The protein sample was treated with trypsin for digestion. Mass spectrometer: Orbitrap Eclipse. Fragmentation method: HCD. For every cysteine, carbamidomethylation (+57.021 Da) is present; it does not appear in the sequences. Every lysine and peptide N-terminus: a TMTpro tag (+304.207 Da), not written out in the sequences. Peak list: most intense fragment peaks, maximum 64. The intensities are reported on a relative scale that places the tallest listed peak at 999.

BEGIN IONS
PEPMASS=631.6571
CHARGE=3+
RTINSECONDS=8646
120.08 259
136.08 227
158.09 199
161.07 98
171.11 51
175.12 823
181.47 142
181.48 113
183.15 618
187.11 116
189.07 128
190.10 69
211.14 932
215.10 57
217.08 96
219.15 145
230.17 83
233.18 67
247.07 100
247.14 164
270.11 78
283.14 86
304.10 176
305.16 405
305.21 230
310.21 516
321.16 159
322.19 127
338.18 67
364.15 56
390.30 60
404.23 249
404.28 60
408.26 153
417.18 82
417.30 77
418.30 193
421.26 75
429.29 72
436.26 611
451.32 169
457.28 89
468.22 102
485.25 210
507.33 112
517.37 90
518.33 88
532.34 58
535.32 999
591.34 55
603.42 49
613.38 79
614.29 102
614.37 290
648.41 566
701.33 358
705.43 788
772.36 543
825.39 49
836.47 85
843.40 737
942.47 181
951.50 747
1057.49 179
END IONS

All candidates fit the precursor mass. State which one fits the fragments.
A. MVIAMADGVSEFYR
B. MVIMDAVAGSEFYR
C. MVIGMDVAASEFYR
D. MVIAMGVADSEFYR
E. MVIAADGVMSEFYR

MVIGMDVAASEFYR, listed as C.

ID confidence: near certain
Identified fragments: 120.08 [immonium F], 136.08 [immonium Y], 158.09 [y1-NH3], 161.07 [internal GM-CO], 171.11 [internal IG], 175.12 [y1], 187.11 [internal DV-CO], 189.07 [internal GM], 215.10 [internal DV], 217.08 [internal SE], 247.07 [internal MD], 304.10 [internal GMD], 305.21 [cleaved tag], 321.16 [y2-NH3], 338.18 [y2], 364.15 [internal SEF], 408.26 [a1], 417.18 [internal IGMD], 436.26 [b1], 468.22 [y3-NH3], 485.25 [y3], 507.33 [a2], 535.32 [b2], 614.29 [y4], 648.41 [b3], 701.33 [y5], 705.43 [b4], 772.36 [y6], 825.39 [y7-H2O], 836.47 [b5], 843.40 [y7], 942.47 [y8], 951.50 [b6], 1057.49 [y9]